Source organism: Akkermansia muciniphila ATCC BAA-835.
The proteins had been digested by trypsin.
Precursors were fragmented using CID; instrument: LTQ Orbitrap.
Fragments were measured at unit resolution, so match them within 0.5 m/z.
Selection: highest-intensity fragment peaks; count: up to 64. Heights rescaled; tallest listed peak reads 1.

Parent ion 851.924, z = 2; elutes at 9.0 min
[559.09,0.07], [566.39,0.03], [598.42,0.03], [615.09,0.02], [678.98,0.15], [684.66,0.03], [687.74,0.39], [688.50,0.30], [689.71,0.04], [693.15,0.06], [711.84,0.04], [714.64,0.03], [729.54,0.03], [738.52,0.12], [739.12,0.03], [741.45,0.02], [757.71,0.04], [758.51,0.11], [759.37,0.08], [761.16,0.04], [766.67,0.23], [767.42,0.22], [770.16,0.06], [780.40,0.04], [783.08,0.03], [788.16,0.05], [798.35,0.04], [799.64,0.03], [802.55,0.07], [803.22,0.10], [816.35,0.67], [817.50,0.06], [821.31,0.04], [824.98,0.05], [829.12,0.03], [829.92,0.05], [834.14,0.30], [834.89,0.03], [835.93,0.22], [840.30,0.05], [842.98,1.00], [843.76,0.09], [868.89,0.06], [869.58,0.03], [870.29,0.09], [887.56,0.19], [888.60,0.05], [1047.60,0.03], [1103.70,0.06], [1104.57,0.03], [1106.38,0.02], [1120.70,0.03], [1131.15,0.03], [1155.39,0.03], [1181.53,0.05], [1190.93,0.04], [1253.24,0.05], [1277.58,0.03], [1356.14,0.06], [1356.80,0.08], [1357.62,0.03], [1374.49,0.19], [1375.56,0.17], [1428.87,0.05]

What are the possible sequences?
VAGTPSSSEAPASEREK
Confidence in the match: probable

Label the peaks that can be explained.
1103.70: y10, 1277.58: y12, 1374.49: y13, 738.52: y14^2, 1356.80: y13-H2O, 678.98: y13-H2O^2, 687.74: y13^2 or b8, 816.35: y7 or b9, 887.56: y8 or b10, 842.98: p-H2O^2, 1104.57: y10+i, 1375.56: y13+i

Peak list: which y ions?
y10, y12, y13 and y14.